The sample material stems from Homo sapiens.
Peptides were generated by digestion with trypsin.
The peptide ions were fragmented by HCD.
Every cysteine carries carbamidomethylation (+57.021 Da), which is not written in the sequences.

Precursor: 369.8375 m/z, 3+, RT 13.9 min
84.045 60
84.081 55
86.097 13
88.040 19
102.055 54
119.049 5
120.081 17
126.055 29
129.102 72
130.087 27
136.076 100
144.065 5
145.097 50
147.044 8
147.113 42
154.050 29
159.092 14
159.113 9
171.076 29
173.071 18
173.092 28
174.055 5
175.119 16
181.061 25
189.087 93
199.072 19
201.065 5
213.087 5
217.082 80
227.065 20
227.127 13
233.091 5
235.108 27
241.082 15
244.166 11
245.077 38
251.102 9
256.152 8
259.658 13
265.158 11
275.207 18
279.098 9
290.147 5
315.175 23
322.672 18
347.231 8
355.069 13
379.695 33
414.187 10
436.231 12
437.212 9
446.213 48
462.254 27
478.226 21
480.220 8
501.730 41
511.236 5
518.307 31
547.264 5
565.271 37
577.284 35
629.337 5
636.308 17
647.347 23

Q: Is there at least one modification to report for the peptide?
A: None to report.

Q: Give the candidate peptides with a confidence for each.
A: SEDEEGWKK
Estimated confidence: almost certain

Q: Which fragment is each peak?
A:
84.05 Imm-E-H2O
84.08 Imm-K-NH3
88.04 Imm-D
102.06 Imm-E
129.10 y1-H2O
130.09 y1-NH3
147.11 y1
159.09 Imm-W
189.09 a2
199.07 b2-H2O
217.08 b2
259.66 y4^2
275.21 y2
315.18 y5-H2O^2
379.70 y6-H2O^2
437.21 y7-H2O^2
446.21 y7^2
501.73 y8-H2O^2
518.31 y4
629.34 y5-H2O
647.35 y5

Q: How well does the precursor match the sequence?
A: m/z calculated: 369.8366. Resulting error: +2.4 ppm.

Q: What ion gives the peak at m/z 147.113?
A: m/z 147.113 = y1; the last residue (K), charge 1+.

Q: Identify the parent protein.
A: Gem-associated protein 2 (GEMIN2, O14893), residues 138 to 146.